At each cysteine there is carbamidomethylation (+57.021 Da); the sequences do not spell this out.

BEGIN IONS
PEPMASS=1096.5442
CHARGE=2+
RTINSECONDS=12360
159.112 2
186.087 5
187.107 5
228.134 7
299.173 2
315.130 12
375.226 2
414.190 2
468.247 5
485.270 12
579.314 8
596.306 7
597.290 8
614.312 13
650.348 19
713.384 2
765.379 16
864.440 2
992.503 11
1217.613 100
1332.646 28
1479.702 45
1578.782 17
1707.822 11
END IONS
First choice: SVINAEVFDPQGAVDAGFLDK (99%)
Modifications: none | Calculated mass: 2191.0797 Da | Mass error: -2.7 ppm | Explained intensity: 99% | Protein: Enoyl-CoA hydratase/isomerase family protein (PP_1845, Q88LT2) | Taxon: Pseudomonas putida
Annotated peaks: a2+ 159.11; internal NA 186.09; b2+ 187.11; internal IN 228.13; internal INA 299.17; internal NAE 315.13; y3+ 375.23; b5-NH3+ 468.25; b5+ 485.27; y5+ 579.31; b6-H2O+ 596.31; b6-NH3+ 597.29; b6+ 614.31; y6+ 650.35; b7+ 713.38; y7+ 765.38; y8+ 864.44; y10+ 992.50; y12+ 1217.61; y13+ 1332.65; y14+ 1479.70; y15+ 1578.78; y16+ 1707.82

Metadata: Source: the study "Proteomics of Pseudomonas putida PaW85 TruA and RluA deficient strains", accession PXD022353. The analysed material came from Pseudomonas putida KT2440. Sample details: strain: PaW85 (KT2440 isogenic); material: whole cells; genotype: rluA deletion; medium: M9 glucose + casamino acids; time: mid-log phase. The sample was digested using trypsin. For these measurements the instrument was LTQ Orbitrap XL.